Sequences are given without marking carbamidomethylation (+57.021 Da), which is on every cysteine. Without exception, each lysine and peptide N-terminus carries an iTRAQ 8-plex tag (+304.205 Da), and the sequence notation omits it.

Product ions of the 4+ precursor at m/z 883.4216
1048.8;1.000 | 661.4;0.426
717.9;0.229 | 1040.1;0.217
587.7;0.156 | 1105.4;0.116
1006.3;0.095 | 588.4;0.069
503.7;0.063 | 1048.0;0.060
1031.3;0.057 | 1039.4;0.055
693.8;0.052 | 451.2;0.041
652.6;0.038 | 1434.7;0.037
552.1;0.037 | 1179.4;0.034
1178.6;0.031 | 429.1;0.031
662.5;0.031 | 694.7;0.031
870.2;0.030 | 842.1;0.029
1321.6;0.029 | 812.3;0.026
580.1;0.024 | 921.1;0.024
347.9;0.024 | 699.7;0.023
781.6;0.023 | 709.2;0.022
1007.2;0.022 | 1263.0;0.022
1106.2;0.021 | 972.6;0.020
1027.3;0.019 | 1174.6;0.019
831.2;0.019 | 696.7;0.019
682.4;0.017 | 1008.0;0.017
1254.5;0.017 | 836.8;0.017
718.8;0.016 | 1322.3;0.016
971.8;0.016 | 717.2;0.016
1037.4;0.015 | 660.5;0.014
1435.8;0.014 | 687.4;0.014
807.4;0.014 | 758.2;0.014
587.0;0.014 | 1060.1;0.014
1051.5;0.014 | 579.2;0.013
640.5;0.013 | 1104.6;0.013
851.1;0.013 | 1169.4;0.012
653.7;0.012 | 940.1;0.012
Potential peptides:
1) SQDQENPAFLPGTNNNSNSN(deam)NNSSNEK - speculative
2) SQDQENPAFLPGTNNNSNSNN(deam)NSSNEK - speculative
3) SQDQENPAFLPGTNNNSNSNNNSSNEK picked at isotope +1 - speculative
4) SQDQENPAFLPGTNNNSNSNNN(deam)SSNEK - speculative
Labelled peaks (top candidate): 347.9 y3++, 451.2 y1, 587.7 b8++, 661.4 b9++, 717.9 b10++, 1006.3 b6, 1007.2 b6 isotope, 1040.1 y17-H2O++, 1048.8 y17++, 1105.4 y18++, 1263.0 y21++, 1321.6 b9, 1434.7 b10, 1435.8 b10 isotope

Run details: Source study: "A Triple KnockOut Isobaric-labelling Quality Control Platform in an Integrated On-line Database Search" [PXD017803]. This sample is of Saccharomyces cerevisiae origin. The peptides come from proteins digested with trypsin. Ions fragmented via CID. Expect fragment mass errors of up to 0.5 m/z.